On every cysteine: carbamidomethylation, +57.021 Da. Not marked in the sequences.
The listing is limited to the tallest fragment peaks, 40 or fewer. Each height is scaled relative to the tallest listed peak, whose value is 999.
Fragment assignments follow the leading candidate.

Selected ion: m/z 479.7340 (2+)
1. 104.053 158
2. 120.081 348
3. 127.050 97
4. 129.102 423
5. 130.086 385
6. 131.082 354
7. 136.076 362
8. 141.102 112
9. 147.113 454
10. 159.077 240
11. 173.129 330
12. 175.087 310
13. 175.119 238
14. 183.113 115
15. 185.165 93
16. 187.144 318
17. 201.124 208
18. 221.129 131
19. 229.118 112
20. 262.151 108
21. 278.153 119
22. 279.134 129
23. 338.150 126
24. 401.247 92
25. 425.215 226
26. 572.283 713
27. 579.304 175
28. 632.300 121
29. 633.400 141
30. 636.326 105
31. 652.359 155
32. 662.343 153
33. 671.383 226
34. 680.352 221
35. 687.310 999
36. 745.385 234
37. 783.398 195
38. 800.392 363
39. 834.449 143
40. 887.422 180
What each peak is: [(120.081, "Imm-F"), (131.082, "a_2"), (136.076, "Imm-Y"), (159.077, "b_2"), (173.129, "internal SL-CO"), (175.119, "y_1"), (183.113, "internal SL-H2O"), (201.124, "internal SL"), (229.118, "internal LD"), (262.151, "y_2"), (425.215, "y_3"), (572.283, "y_4"), (687.310, "y_5"), (800.392, "y_6"), (887.422, "y_7")]
Peptide matches:
  ASLDFYSR | firm, 99%
Modifications: none
Calculated monoisotopic mass: 957.4556 Da
Precursor mass error: -2.2 ppm
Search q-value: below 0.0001
Observed mass: 957.453 Da
Order taken from the database: none

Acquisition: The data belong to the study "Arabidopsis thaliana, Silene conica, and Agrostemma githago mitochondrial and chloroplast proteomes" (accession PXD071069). Recorded for this sample: organism: Arabidopsis thaliana; strain: Col-0; material: purified chloroplasts from rosette leaves; time: about 9 weeks after sowing; medium: potting mix, short day (10 h light); extract: PreOmics iST lysis, S-trap tryptic digest. The protease here was trypsin. The peptide ions were fragmented by HCD; the mass spectrometer was Q Exactive HF.